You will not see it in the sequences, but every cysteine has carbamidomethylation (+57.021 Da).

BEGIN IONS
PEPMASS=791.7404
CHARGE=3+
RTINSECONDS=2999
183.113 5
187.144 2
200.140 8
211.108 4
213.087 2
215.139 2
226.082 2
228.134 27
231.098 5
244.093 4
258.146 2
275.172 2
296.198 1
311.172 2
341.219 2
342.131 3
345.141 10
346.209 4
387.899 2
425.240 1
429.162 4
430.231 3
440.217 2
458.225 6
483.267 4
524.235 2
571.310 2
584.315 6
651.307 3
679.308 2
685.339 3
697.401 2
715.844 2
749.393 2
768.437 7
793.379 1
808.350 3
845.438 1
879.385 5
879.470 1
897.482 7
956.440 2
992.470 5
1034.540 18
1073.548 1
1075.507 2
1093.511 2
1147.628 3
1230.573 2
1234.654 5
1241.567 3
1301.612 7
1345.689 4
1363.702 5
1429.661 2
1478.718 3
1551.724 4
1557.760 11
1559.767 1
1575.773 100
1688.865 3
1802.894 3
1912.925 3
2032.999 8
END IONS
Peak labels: 187.144 int. IT-CO, 200.140 a2, 211.108 b2-NH3, 213.087 int. PD, 215.139 int. IT, 226.082 int. EN-H2O, 228.134 b2, 231.098 int. TE, 244.093 int. EN, 258.146 y2-NH3, 275.172 y2, 341.219 b3, 342.131 int. PDE, 345.141 int. TEN, 346.209 y3, 425.240 b4-NH3, 429.162 int. PDES, 440.217 int. NIPD, 458.225 int. NITE, 483.267 y4, 571.310 b5, 584.315 y5, 679.308 int. PDESIH, 697.401 y6, 768.437 y7, 879.470 y8-H2O, 897.482 y8, 1034.540 y9, 1073.548 y19²⁺, 1147.628 y10, 1234.654 y11, 1345.689 y12-H2O, 1363.702 y12, 1478.718 y13, 1557.760 y14-H2O, 1575.773 y14, 1688.865 y15, 1802.894 y16, 2032.999 y18
Interpretation: INITENIPDESIHEAITHAQK
Confidence: 0.99
Modified residues: none
Formula: C102H165N29O36
Monoisotopic mass: 2372.1972 Da
Bonds covered: 17 of 20
Protein match: DUF342 domain-containing protein (FUT82_06145, A0A0B7GQR1)
Precursor neutral mass: 2372.199 Da
Order not fixed by the main ion series: I1-N2, T4-E5, Q20-K21

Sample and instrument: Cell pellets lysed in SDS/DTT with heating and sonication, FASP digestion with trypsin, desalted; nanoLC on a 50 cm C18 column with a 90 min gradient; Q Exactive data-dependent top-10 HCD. Sample conditions: organism: Treponema phagedenis; material: cell pellet. The proteins underwent trypsin digestion. Acquisition instrument: Q Exactive.